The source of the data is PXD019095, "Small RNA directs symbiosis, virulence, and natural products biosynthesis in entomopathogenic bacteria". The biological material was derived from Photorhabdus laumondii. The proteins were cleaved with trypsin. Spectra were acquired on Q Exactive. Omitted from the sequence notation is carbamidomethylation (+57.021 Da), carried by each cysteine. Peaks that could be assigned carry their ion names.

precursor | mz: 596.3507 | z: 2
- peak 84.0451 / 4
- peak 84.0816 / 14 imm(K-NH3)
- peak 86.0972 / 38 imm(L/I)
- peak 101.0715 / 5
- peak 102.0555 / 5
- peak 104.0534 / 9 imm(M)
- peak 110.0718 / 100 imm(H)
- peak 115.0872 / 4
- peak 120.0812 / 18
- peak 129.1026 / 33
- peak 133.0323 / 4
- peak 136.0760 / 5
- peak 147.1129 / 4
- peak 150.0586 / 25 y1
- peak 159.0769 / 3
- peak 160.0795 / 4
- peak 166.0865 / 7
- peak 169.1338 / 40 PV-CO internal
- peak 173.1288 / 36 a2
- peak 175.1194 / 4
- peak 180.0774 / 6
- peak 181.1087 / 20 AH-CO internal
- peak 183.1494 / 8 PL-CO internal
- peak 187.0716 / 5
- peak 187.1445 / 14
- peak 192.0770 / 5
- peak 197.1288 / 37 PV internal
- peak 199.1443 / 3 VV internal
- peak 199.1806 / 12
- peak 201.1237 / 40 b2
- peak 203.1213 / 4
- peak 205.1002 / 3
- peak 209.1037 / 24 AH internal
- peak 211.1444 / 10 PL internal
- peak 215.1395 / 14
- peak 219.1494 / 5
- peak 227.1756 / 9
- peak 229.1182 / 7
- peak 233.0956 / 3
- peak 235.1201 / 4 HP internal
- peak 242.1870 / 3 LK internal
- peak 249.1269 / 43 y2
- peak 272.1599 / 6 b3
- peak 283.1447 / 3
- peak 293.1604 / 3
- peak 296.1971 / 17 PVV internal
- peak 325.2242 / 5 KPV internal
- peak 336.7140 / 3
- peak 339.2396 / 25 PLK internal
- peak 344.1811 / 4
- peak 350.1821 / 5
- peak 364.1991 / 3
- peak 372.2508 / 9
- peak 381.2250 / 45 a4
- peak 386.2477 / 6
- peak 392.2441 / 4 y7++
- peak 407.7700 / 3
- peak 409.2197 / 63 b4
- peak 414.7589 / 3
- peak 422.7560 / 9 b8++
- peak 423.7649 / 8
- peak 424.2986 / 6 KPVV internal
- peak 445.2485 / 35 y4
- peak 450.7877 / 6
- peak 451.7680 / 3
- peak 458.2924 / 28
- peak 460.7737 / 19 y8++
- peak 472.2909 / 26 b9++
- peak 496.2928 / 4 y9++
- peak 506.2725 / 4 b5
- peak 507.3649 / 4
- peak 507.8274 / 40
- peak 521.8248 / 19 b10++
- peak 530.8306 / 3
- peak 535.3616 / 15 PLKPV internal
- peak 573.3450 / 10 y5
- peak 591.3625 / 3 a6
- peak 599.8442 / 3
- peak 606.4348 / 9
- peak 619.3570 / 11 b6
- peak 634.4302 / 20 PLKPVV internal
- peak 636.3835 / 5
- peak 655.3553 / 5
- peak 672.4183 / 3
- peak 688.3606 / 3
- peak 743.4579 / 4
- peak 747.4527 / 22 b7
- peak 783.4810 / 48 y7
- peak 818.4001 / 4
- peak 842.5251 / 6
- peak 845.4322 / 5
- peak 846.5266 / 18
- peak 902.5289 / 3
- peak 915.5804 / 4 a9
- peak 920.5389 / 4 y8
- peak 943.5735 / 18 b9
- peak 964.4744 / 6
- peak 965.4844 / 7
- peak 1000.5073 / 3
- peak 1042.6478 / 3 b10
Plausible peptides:
1. SLAHPLKPVVM 0.99
Modified residues: none
Elemental formula: C55H94N14O13S
Monoisotopic mass: 1190.6846 Da
Precursor error: +1.9 ppm
Share of listed intensity explained: 69%
Organism: Photorhabdus laumondii
Measured neutral mass: 1190.687 Da
Order taken from the database: S1-L2